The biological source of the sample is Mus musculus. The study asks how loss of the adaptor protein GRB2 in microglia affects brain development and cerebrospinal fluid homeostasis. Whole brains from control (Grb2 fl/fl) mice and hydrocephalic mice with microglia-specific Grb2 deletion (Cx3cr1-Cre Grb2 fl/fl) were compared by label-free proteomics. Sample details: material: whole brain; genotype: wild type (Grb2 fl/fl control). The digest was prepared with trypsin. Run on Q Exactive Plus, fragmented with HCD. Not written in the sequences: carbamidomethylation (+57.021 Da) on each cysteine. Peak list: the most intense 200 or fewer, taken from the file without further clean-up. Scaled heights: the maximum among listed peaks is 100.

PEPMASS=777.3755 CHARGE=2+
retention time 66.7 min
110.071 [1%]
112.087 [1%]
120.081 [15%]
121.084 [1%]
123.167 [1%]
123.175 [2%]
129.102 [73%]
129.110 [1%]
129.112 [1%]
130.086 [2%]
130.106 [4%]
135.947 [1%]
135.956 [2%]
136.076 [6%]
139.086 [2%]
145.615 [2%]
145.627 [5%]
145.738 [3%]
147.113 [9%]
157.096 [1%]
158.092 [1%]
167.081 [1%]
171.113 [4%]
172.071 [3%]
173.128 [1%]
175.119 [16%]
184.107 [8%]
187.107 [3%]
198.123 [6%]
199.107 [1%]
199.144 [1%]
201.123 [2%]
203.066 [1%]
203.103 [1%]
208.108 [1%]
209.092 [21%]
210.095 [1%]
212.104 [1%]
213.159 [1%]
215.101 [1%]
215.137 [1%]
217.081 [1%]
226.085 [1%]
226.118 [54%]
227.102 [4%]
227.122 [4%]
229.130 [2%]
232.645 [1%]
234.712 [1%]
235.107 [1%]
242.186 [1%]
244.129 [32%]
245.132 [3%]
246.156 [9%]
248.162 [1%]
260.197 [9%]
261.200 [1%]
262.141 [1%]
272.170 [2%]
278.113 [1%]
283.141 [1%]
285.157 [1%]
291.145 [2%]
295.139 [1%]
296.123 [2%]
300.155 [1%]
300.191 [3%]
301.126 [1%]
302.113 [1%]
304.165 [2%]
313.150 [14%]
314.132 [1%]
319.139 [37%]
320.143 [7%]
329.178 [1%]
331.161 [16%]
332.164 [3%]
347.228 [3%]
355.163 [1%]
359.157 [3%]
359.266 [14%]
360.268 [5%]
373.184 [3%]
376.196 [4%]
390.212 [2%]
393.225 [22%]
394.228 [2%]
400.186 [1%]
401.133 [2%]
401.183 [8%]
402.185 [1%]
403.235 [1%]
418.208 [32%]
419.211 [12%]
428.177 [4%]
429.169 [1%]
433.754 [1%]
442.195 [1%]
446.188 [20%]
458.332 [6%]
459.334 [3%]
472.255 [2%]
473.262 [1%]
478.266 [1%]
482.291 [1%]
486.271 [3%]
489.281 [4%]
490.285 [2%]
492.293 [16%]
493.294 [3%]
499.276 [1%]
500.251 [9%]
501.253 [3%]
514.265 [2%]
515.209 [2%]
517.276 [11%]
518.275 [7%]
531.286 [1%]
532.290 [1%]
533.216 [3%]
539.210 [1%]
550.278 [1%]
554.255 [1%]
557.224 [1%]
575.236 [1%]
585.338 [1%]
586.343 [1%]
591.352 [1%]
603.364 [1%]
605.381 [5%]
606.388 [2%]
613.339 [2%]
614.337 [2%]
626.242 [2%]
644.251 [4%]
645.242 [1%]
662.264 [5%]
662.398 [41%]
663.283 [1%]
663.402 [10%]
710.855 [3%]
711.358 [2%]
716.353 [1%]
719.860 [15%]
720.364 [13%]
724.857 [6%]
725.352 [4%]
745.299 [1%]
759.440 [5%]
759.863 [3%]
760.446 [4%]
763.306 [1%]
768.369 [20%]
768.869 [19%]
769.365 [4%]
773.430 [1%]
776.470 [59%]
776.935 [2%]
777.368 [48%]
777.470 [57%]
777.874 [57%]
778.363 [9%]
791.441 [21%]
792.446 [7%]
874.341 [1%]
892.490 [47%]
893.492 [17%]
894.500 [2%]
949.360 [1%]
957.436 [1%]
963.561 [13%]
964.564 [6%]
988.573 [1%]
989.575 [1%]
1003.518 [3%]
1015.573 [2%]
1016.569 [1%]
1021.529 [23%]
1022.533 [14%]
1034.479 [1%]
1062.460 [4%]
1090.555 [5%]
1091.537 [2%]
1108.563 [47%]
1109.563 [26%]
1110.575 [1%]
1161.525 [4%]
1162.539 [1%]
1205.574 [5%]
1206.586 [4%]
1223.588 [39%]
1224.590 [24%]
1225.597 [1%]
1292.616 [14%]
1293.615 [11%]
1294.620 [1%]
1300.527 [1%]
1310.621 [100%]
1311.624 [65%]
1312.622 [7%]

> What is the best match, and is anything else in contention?
1. DKSDSETEGLVFAR: 99%

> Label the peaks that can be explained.
y1 at 175.12, y2 at 246.16, y3 at 393.23, y4 at 492.29, y5 at 605.38, y6 at 662.40, y7 at 791.44, y8 at 892.49, y9 at 1021.53, y10 at 1108.56, y11 at 1223.59, y12 at 1310.62, y13++ at 719.86, b2 at 244.13, b3 at 331.16, b4 at 446.19, b5 at 533.22, b6 at 662.26, b7 at 763.31, b10 at 1062.46, b11 at 1161.53, y1-NH3 at 158.09, y2-NH3 at 229.13, y3-NH3 at 376.20, y7-H2O at 773.43, y9-H2O at 1003.52, y10-H2O at 1090.56, y10-NH3 at 1091.54, y11-H2O at 1205.57, y12-H2O at 1292.62, y13-H2O++ at 710.86, b2-H2O at 226.12, b2-NH3 at 227.10, b3-H2O at 313.15, b3-NH3 at 314.13, b4-H2O at 428.18, b5-H2O at 515.21, b6-H2O at 644.25, b7-H2O at 745.30, b8-H2O at 874.34, precursor-H2O++ at 768.37, internal GL at 171.11, internal SD at 203.07, internal LV at 213.16, internal SE at 217.08, internal EGL at 300.16, immonium R-NH3 at 112.09, immonium F at 120.08, immonium R at 129.11, immonium F M+1 at 121.08, b2-H2O M+1 at 227.12, b2 M+1 at 245.13, b3 M+1 at 332.16, y3 M+1 at 394.23, y4 M+1 at 493.29, y5 M+1 at 606.39, y6 M+1 at 663.40, y13-H2O++ M+1 at 711.36, y13++ M+1 at 720.36, precursor-H2O++ M+1 at 768.87, precursor-H2O++ M+2 at 769.37, y7 M+1 at 792.45, y8 M+1 at 893.49, y8 M+2 at 894.50, y9 M+1 at 1022.53, y10 M+1 at 1109.56, y10 M+2 at 1110.58, y11-H2O M+1 at 1206.59, y11 M+1 at 1224.59, y11 M+2 at 1225.60, y12-H2O M+1 at 1293.62, y12-H2O M+2 at 1294.62, y12 M+1 at 1311.62, y12 M+2 at 1312.62